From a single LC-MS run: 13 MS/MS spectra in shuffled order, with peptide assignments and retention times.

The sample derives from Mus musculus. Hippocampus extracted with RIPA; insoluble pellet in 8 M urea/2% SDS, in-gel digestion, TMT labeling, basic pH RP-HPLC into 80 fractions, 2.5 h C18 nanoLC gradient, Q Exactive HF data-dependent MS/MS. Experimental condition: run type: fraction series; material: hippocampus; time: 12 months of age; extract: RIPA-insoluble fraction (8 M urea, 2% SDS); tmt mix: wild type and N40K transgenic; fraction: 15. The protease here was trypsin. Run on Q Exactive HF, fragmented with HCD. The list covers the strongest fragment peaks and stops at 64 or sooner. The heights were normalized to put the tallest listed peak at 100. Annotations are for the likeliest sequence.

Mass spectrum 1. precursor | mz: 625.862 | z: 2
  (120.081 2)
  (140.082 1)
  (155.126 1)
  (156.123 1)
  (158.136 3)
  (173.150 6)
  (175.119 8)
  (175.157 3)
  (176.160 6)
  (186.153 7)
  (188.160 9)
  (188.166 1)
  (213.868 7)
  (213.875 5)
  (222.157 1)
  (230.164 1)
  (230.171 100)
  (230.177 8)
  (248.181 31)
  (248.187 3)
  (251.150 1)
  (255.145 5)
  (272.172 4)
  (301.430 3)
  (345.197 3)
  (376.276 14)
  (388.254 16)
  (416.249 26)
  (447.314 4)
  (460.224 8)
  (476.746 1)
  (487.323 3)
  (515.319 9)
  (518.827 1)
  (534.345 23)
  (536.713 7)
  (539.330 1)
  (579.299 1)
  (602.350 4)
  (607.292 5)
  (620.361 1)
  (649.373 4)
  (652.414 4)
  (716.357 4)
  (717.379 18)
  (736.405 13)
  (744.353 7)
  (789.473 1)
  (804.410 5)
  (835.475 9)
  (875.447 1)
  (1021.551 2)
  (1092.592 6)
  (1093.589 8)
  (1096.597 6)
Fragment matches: {"376.276": "y1+ +K(+229.16)", "447.314": "y2+ +A", "534.345": "y3+ +S", "649.373": "y4+ +D", "736.405": "y5+ +S", "835.475": "y6+ +V", "416.249": "b1+ +(+229.16)-W", "515.319": "b2+ +V", "602.350": "b3+ +S", "717.379": "b4+ +D", "804.410": "b5+ +S", "875.447": "b6+ +A", "388.254": "a1+", "487.323": "a2+", "230.171": "whole tag"}
Proposed peptides:
#1 (+229.16)-WVSDSAK(+229.16) [99%]
Recorded at 38.1 min

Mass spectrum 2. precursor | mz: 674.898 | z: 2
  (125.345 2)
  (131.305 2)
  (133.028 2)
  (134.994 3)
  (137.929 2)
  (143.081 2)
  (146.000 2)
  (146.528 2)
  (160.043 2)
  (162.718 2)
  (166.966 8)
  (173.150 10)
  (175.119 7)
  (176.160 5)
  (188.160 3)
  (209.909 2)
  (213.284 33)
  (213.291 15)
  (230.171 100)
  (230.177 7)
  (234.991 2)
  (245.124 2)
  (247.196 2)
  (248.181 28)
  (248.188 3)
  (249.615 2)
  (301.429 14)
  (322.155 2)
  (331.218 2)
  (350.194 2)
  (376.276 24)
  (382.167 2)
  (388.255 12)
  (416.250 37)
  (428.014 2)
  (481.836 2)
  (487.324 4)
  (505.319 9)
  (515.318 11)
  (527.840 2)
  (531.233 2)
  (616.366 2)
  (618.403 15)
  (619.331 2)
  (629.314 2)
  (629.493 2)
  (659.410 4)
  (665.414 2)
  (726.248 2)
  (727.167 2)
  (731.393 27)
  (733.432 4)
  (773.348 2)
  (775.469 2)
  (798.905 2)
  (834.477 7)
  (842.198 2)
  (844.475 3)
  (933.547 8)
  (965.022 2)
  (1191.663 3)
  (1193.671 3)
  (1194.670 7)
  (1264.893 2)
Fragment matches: {"376.276": "y1+ +K(+229.16)", "505.319": "y2+ +E", "618.403": "y3+ +I", "733.432": "y4+ +D", "834.477": "y5+ +T", "933.547": "y6+ +V", "416.250": "b1+ +(+229.16)-W", "515.318": "b2+ +V", "616.366": "b3+ +T", "731.393": "b4+ +D", "844.475": "b5+ +I", "388.255": "a1+", "487.324": "a2+", "230.171": "whole tag"}
Proposed peptides:
#1 (+229.16)-WVTDIEK(+229.16) [99%]
Recorded at 69.5 min

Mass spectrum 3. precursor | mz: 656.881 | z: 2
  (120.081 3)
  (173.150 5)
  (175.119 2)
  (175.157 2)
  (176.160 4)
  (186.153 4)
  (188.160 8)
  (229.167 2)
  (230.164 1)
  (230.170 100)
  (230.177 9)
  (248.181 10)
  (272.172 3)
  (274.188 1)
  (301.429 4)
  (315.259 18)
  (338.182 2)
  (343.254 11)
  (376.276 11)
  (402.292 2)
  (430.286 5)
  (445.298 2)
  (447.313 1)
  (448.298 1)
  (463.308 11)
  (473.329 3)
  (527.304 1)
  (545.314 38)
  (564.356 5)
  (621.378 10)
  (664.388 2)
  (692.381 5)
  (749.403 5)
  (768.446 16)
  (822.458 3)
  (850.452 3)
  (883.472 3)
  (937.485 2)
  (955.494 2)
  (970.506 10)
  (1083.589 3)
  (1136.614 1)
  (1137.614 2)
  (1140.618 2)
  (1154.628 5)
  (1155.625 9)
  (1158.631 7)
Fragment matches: {"376.276": "y1+ +K(+229.16)", "463.308": "y2+ +S", "564.356": "y3+ +T", "621.378": "y4+ +G", "768.446": "y5+ +F", "883.472": "y6+ +D", "970.506": "y7+ +S", "343.254": "b1+ +(+229.16)-I", "430.286": "b2+ +S", "545.314": "b3+ +D", "692.381": "b4+ +F", "749.403": "b5+ +G", "850.452": "b6+ +T", "937.485": "b7+ +S", "445.298": "y2-H2O+", "527.304": "b3-H2O+", "315.259": "a1+", "402.292": "a2+", "664.388": "a4+", "822.458": "a6+", "120.081": "imm(F)", "230.170": "whole tag"}
Proposed peptides:
#1 (+229.16)-ISDFGTSK(+229.16) [99%]
Recorded at 48.3 min

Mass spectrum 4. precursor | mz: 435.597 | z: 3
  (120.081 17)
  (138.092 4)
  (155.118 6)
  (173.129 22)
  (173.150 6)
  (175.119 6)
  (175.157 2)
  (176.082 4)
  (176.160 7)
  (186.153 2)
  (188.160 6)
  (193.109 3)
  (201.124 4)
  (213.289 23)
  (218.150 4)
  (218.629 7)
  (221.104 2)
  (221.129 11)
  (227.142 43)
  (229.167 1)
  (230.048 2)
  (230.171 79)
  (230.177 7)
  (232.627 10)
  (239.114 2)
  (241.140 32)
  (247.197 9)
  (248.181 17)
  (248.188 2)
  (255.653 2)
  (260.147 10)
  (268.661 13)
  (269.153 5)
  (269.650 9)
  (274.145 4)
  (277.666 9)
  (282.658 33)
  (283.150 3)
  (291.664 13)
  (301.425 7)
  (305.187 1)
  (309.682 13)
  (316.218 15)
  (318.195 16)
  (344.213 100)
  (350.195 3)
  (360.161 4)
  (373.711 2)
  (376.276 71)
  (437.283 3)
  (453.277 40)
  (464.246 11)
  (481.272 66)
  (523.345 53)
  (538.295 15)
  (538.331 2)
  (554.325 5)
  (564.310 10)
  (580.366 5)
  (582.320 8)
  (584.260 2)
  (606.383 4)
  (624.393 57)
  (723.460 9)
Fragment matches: {"376.276": "y1+ +K(+229.16)", "523.345": "y2+ +F", "624.393": "y3+ +T", "723.460": "y4+ +V", "344.213": "b1+ +(+229.16)-N", "481.272": "b2+ +H", "241.140": "b2++", "582.320": "b3+ +T", "291.664": "b3++", "606.383": "y3-H2O+", "464.246": "b2-NH3+", "232.627": "b2-NH3++", "564.310": "b3-H2O+", "282.658": "b3-H2O++", "283.150": "b3-NH3++", "316.218": "a1+", "453.277": "a2+", "554.325": "a3+", "173.129": "internal TV-CO", "201.124": "internal TV", "221.104": "internal HT-H2O", "239.114": "internal HT", "120.081": "imm(F)", "230.171": "whole tag"}
Proposed peptides:
#1 (+229.16)-NHTVTFK(+229.16) [99%]
Recorded at 27.5 min

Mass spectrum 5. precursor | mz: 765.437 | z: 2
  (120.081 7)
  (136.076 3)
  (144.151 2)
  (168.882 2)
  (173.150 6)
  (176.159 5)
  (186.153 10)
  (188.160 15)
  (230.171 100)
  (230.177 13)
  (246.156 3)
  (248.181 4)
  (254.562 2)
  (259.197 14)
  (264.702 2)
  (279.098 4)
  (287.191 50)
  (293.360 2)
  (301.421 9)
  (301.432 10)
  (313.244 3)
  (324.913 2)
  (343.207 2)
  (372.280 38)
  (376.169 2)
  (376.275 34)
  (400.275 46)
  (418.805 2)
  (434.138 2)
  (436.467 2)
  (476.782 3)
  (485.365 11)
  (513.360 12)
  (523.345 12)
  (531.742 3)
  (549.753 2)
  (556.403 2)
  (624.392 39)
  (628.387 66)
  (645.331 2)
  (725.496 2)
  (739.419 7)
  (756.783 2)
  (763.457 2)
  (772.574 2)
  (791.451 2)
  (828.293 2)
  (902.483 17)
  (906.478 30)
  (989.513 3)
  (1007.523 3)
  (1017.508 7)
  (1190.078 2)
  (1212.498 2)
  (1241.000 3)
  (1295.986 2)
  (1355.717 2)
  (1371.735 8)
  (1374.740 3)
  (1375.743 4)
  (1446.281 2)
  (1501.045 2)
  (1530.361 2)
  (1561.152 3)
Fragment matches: {"376.275": "y1+ +K(+229.16)", "523.345": "y2+ +F", "624.392": "y3+ +T", "739.419": "y4+ +D", "902.483": "y5+ +Y", "1017.508": "y6+ +D", "287.191": "b1+ +(+229.16)-G", "400.275": "b2+ +L", "513.360": "b3+ +I", "628.387": "b4+ +D", "791.451": "b5+ +Y", "906.478": "b6+ +D", "1007.523": "b7+ +T", "989.513": "b7-H2O+", "259.197": "a1+", "372.280": "a2+", "485.365": "a3+", "763.457": "a5+", "279.098": "internal DY", "120.081": "imm(F)", "136.076": "imm(Y)", "230.171": "whole tag"}
Proposed peptides:
#1 (+229.16)-GLIDYDTFK(+229.16) [99%]
Recorded at 80.0 min

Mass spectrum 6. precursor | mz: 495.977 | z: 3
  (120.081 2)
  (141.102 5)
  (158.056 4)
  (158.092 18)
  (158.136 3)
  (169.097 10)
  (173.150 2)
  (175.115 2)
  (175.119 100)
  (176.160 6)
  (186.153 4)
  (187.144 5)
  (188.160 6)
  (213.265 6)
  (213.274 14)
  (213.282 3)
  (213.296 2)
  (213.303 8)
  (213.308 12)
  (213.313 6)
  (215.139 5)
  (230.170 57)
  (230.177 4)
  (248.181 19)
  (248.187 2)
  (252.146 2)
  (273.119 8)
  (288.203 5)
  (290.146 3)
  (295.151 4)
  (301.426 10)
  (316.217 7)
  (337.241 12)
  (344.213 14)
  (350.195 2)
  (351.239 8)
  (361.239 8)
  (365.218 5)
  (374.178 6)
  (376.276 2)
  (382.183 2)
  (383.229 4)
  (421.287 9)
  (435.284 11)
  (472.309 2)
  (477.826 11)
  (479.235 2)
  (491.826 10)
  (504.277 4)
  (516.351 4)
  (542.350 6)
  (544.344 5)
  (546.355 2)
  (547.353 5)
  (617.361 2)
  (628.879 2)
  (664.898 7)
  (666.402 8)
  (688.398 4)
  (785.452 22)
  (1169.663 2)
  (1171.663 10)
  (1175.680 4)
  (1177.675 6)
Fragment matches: {"175.119": "y1+ +R", "290.146": "y2+ +D", "504.277": "y4+ +TI", "617.361": "y5+ +I", "688.398": "y6+ +A", "785.452": "y7+ +P", "344.213": "b1+ +(+229.16)-N", "351.239": "b2++ +K(+229.16)", "435.284": "b4++ +PA", "491.826": "b5++ +I", "542.350": "b6++ +T", "158.092": "y1-NH3+", "273.119": "y2-NH3+", "316.217": "a1+", "383.229": "internal PAIT", "230.170": "whole tag"}
Proposed peptides:
#1 (+229.16)-NK(+229.16)PAITIDR [99%]
Recorded at 36.9 min

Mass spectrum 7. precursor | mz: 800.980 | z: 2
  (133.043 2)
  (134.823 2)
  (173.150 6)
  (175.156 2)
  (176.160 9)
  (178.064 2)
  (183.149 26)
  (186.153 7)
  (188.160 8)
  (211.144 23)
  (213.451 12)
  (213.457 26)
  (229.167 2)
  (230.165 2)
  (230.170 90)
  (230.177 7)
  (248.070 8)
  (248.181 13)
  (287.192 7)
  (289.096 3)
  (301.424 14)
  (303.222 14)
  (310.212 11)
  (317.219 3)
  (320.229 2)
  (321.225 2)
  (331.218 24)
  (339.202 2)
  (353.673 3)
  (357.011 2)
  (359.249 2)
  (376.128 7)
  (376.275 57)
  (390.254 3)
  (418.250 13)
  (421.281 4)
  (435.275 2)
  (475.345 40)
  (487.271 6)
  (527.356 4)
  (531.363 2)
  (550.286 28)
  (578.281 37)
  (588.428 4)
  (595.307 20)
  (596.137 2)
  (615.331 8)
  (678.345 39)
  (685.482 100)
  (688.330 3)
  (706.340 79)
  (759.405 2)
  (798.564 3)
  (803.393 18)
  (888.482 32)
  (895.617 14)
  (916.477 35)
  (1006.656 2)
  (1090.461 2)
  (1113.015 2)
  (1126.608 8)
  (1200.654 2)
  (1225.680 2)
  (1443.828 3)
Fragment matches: {"376.275": "y1+ +K(+229.16)", "475.345": "y2+ +V", "588.428": "y3+ +I", "685.482": "y4+ +P", "798.564": "y5+ +I", "895.617": "y6+ +P", "331.218": "b1+ +(+229.16)-T", "418.250": "b2+ +S", "578.281": "b3+ +C(+57.02)", "706.340": "b4+ +Q", "803.393": "b5+ +P", "916.477": "b6+ +I", "1126.608": "b8+ +PI", "1225.680": "b9+ +V", "359.249": "y1-NH3+", "1006.656": "y7-NH3+", "688.330": "b4-H2O+", "303.222": "a1+", "390.254": "a2+", "550.286": "a3+", "678.345": "a4+", "888.482": "a6+", "183.149": "internal PI-CO", "211.144": "internal PI", "248.070": "internal SC(+57.02)", "289.096": "internal C(+57.02)Q", "310.212": "internal PIV", "339.202": "internal QPI", "376.128": "internal SC(+57.02)Q", "421.281": "internal PIPI", "133.043": "imm(C(cam))", "230.170": "whole tag"}
Proposed peptides:
#1 (+229.16)-TSC(+57.02)QPIPIVK(+229.16) [99%]
Recorded at 63.6 min

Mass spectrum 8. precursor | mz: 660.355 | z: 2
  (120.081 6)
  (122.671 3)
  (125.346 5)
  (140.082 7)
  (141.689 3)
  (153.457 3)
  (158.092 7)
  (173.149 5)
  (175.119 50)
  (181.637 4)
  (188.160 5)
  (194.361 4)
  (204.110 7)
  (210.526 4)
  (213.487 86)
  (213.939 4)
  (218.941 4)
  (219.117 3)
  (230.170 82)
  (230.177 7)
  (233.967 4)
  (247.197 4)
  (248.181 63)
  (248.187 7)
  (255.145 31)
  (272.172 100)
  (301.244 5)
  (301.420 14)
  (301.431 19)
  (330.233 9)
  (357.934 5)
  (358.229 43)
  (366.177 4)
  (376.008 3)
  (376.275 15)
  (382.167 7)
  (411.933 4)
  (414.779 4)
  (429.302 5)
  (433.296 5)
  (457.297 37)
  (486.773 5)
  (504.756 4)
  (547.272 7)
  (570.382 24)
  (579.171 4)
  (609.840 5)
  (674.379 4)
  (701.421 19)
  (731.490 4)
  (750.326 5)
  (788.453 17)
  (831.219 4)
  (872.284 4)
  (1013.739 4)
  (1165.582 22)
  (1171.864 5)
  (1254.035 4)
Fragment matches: {"175.119": "y1+ +R", "272.172": "y2+ +P", "750.326": "y6+", "358.229": "b1+ +(+229.16)-Q", "457.297": "b2+ +V", "570.382": "b3+ +L", "701.421": "b4+ +M", "788.453": "b5+ +S", "158.092": "y1-NH3+", "255.145": "y2-NH3+", "330.233": "a1+", "429.302": "a2+", "230.170": "whole tag"}
Proposed peptides:
#1 (+229.16)-QVLMSMEPR [99%]
Recorded at 55.6 min

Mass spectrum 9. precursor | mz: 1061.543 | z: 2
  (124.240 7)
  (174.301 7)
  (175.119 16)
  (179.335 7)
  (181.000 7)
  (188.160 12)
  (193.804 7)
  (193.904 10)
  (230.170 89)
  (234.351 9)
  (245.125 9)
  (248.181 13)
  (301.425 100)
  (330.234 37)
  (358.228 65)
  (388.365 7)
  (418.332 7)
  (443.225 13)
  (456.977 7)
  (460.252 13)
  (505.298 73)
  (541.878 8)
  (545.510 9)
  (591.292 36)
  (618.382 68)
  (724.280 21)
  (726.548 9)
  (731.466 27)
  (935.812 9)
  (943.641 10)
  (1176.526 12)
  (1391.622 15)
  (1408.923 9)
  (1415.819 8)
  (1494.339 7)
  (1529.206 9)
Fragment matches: {"175.119": "y1+ +R", "460.252": "y4+ +PTS", "591.292": "y5+ +M", "1176.526": "y11+", "1391.622": "y13+ +SQ", "358.228": "b1+ +(+229.16)-Q", "505.298": "b2+ +F", "618.382": "b3+ +I", "731.466": "b4+ +I", "245.125": "y2-NH3+", "443.225": "y4-NH3+", "330.234": "a1+", "230.170": "whole tag"}
Proposed peptides:
#1 (+229.16)-QFIISQGPNTSEMPTSR [99%]
Recorded at 66.2 min

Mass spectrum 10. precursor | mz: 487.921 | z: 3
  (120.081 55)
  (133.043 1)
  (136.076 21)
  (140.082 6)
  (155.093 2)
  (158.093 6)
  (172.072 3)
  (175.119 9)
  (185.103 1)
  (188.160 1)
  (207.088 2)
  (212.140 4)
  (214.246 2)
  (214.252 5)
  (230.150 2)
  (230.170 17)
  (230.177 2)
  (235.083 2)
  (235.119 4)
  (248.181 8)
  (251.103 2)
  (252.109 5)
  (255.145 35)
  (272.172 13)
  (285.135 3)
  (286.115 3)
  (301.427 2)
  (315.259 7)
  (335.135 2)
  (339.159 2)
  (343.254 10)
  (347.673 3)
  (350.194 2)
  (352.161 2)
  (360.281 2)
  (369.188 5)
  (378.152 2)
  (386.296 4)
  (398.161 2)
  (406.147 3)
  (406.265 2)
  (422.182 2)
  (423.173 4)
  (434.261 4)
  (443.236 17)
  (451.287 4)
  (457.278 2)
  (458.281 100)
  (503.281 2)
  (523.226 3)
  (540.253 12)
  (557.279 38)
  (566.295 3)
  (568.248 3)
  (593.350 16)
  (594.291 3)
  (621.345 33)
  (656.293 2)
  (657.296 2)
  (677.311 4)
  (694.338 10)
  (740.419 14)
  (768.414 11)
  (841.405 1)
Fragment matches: {"175.119": "y1+ +R", "272.172": "y2+ +P", "443.236": "y4+ +GN", "557.279": "y5+ +N", "694.338": "y6+ +H", "347.673": "y6++", "841.405": "y7+ +F", "343.254": "b1+ +(+229.16)-L", "458.281": "b2+ +D", "621.345": "b3+ +Y", "768.414": "b4+ +F", "158.093": "y1-NH3+", "255.145": "y2-NH3+", "369.188": "y3-NH3+", "540.253": "y5-NH3+", "677.311": "y6-NH3+", "339.159": "y6-NH3++", "315.259": "a1+", "593.350": "a3+", "740.419": "a4+", "172.072": "internal NG", "252.109": "internal HN", "285.135": "internal FH", "286.115": "internal NGN", "423.173": "internal HNGN", "120.081": "imm(F)", "136.076": "imm(Y)", "230.170": "whole tag"}
Proposed peptides:
#1 (+229.16)-LDYFHNGNPR [99%]
Recorded at 38.5 min

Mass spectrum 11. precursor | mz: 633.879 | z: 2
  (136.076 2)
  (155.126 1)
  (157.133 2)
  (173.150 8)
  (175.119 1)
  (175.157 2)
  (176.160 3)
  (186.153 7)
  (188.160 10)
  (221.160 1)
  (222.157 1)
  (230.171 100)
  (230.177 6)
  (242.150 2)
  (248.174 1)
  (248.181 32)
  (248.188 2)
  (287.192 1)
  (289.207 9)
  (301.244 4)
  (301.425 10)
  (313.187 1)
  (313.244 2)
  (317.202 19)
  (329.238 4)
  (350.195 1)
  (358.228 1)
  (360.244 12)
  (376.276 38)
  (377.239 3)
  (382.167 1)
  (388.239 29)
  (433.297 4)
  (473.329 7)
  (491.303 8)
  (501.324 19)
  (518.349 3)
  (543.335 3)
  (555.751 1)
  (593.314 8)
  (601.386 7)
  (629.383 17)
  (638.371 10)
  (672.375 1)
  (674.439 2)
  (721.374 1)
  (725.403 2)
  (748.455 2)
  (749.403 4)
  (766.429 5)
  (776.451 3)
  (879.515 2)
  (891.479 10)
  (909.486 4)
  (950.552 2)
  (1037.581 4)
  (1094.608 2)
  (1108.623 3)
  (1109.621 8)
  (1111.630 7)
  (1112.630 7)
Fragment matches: {"376.276": "y1+ +K(+229.16)", "491.303": "y2+ +D", "638.371": "y3+ +F", "766.429": "y4+ +Q", "879.515": "y5+ +L", "950.552": "y6+ +A", "317.202": "b1+ +(+229.16)-S", "388.239": "b2+ +A", "501.324": "b3+ +L", "629.383": "b4+ +Q", "776.451": "b5+ +F", "891.479": "b6+ +D", "749.403": "y4-NH3+", "289.207": "a1+", "360.244": "a2+", "473.329": "a3+", "601.386": "a4+", "748.455": "a5+", "242.150": "internal LQ", "313.187": "internal ALQ", "230.171": "whole tag"}
Proposed peptides:
#1 (+229.16)-SALQFDK(+229.16) [99%]
Recorded at 51.6 min

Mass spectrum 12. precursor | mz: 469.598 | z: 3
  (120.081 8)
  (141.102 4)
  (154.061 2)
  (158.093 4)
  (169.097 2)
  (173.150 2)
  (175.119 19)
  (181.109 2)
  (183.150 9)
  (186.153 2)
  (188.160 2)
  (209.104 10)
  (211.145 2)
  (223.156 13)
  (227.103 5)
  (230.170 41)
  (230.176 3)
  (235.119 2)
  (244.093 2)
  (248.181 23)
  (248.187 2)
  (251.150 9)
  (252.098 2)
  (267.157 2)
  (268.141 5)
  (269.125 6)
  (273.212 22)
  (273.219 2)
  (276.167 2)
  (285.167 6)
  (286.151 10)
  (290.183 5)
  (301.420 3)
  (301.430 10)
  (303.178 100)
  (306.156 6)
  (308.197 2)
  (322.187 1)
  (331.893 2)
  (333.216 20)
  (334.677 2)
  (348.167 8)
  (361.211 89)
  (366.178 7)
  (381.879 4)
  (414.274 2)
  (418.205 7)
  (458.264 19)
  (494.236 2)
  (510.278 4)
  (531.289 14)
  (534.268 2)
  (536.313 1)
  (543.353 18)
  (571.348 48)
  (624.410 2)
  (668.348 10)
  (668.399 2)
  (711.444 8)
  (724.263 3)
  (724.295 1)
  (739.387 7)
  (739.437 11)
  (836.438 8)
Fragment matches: {"175.119": "y1+ +R", "303.178": "y2+ +Q", "418.205": "y3+ +D", "531.289": "y4+ +L", "668.348": "y5+ +H", "334.677": "y5++", "739.387": "y6+ +A", "836.438": "y7+ +P", "361.211": "b1+ +(+229.16)-M", "458.264": "b2+ +P", "571.348": "b3+ +L", "668.399": "b4+ +P", "739.437": "b5+ +A", "158.093": "y1-NH3+", "285.167": "y2-H2O+", "286.151": "y2-NH3+", "333.216": "a1+", "543.353": "a3+", "711.444": "a5+", "141.102": "internal PA-CO", "169.097": "internal PA", "181.109": "internal AH-CO", "183.150": "internal PL-CO", "209.104": "internal AH", "211.145": "internal PL", "223.156": "internal HL-CO", "244.093": "internal DQ", "251.150": "internal HL", "306.156": "internal PAH", "308.197": "internal PLP", "322.187": "internal AHL", "366.178": "internal HLD", "494.236": "internal HLDQ", "534.268": "internal PAHLD", "230.170": "whole tag"}
Proposed peptides:
#1 (+229.16)-MPLPAHLDQR [99%]
Recorded at 48.6 min

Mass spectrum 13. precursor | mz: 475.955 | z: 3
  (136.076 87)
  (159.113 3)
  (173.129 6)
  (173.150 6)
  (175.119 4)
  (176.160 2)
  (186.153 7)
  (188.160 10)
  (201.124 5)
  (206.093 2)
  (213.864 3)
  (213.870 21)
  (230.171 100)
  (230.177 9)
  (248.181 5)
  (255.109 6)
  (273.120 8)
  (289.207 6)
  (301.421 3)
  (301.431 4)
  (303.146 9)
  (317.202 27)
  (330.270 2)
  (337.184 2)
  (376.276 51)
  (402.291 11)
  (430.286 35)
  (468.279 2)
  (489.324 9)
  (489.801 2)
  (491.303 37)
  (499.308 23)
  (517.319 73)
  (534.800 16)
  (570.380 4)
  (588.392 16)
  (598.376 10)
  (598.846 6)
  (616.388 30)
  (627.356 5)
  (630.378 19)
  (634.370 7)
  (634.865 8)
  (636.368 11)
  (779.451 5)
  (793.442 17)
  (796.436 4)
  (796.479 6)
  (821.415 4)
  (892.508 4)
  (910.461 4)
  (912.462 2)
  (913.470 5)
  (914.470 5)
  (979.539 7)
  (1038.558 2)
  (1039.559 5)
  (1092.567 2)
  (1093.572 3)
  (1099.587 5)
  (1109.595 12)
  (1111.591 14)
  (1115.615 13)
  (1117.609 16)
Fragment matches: {"376.276": "y1+ +K(+229.16)", "491.303": "y2+ +D", "317.202": "b1+ +(+229.16)-S", "430.286": "b2+ +I", "517.319": "b3+ +S", "616.388": "b4+ +V", "779.451": "b5+ +Y", "468.279": "b6++ +R", "630.378": "y3-NH3+", "793.442": "y4-NH3+", "892.508": "y5-NH3+", "979.539": "y6-NH3+", "499.308": "b3-H2O+", "598.376": "b4-H2O+", "289.207": "a1+", "402.291": "a2+", "489.324": "a3+", "588.392": "a4+", "173.129": "internal IS-CO", "201.124": "internal IS", "136.076": "imm(Y)", "230.171": "whole tag"}
Proposed peptides:
#1 (+229.16)-SISVYRDK(+229.16) [99%]
Recorded at 33.0 min